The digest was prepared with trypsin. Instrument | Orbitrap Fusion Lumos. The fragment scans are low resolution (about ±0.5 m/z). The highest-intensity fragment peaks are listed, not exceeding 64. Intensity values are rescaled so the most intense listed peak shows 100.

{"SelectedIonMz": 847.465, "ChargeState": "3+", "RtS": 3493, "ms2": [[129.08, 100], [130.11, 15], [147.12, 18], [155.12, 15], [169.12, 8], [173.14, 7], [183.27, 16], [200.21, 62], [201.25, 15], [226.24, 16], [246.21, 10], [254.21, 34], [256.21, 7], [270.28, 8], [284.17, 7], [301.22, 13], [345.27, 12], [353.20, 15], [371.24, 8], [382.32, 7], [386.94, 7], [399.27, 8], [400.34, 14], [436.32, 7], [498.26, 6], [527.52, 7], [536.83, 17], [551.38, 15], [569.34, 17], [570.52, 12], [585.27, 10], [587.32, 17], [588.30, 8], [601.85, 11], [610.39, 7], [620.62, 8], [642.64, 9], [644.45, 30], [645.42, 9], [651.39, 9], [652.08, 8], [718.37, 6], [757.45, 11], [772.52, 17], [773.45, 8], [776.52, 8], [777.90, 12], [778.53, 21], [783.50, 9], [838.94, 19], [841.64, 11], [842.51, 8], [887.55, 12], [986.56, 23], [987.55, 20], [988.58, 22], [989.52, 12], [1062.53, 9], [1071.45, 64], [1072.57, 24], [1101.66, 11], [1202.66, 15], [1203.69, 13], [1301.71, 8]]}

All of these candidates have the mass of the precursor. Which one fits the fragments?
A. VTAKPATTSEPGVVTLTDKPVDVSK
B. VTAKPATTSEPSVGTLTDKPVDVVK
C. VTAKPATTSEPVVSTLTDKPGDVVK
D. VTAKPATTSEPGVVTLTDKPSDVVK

Candidate D: VTAKPATTSEPGVVTLTDKPSDVVK. How many b and y ions does each candidate match? 22 for A, 11 for B, 13 for C and 25 for D.

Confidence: confident
Marked peaks: 129.08 y1-H2O | 147.12 y1 | 246.21 y2 | 254.21 b3-H2O | 345.27 y3 | 382.32 b4-H2O | 386.94 y7(2+) | 400.34 b4 | 551.38 b6-NH3 or y10(2+) | 601.85 y11(2+) | 620.62 b13(2+) | 644.45 y6 | 645.42 y6 iso1 | 651.39 y12(2+) or b7-H2O | 757.45 y22(3+) | 772.52 y7 | 773.45 y7 iso1 | 777.90 y15(2+) | 841.64 precursor-H2O(3+) | 887.55 y8 | 986.56 b10 | 988.58 y9 | 989.52 y9 iso1 | 1071.45 y21(2+) | 1101.66 y10 | 1202.66 y11 | 1203.69 y11 iso1 | 1301.71 y12